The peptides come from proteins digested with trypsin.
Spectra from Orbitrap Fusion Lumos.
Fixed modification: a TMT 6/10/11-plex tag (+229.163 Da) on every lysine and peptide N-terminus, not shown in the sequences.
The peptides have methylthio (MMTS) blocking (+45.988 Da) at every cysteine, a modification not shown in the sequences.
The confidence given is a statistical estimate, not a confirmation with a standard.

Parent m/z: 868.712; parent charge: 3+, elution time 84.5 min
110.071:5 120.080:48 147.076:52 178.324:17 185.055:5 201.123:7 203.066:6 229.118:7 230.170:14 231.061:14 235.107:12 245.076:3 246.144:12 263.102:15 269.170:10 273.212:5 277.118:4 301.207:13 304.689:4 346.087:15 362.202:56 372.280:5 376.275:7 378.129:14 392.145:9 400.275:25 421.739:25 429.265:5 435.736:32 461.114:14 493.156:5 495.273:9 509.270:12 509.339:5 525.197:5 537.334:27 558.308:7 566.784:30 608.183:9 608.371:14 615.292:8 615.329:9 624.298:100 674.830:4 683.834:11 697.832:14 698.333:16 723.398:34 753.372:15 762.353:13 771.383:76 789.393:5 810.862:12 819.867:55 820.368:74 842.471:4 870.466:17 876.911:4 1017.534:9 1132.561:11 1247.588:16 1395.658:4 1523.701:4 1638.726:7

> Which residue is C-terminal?
Q = glutamine.

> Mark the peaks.
y(1) at 147.076 | y(2) at 246.144 | b(1) at 301.207 | b(2) at 400.275 | b(3) at 537.334 | b(3) 2+ at 269.170 | b(4) at 608.371 | b(4) 2+ at 304.689 | b(5) at 723.398 | b(5) 2+ at 362.202 | b(6) at 870.466 | b(6) 2+ at 435.736 | b(7) at 1017.534 | b(7) 2+ at 509.270 | b(8) at 1132.561 | b(8) 2+ at 566.784 | b(9) at 1247.588 | b(9) 2+ at 624.298 | b(10) 2+ at 697.832 | b(11) at 1523.701 | b(11) 2+ at 762.353 | b(12) at 1638.726 | b(12) 2+ at 819.867 | y(2)-NH3 at 229.118 | b(9)-H2O 2+ at 615.292 | b(12)-H2O 2+ at 810.862 | a(1) at 273.212 | a(2) at 372.280 | a(3) at 509.339 | a(6) at 842.471 | int N(deam)D-CO at 203.066 | int N(deam)D at 231.061 | int DF-CO at 235.107 | int ED at 245.076 | int DF at 263.102 | int FE at 277.118 | int DDD at 346.087 | int FN(deam)D at 378.129 | int DFE at 392.145 | int DDDD at 461.114 | int FDDD at 493.156 | int DFFN(deam) at 525.197 | imm. H at 110.071 | imm. F at 120.080 | whole tag at 230.170 | b(10) 2+ isotope at 698.333 | b(12) 2+ isotope at 820.368

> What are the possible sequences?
{"AVHADFFN(deam)DFEDLFDDDDVQ": "high"}

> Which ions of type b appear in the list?
b1, b2, b3, b4, b5, b6, b7, b8, b9, b10, b11 and b12.

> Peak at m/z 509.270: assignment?
m/z 509.270 = b(7) 2+; the first 7 residues (AVHADFF), charge 2+.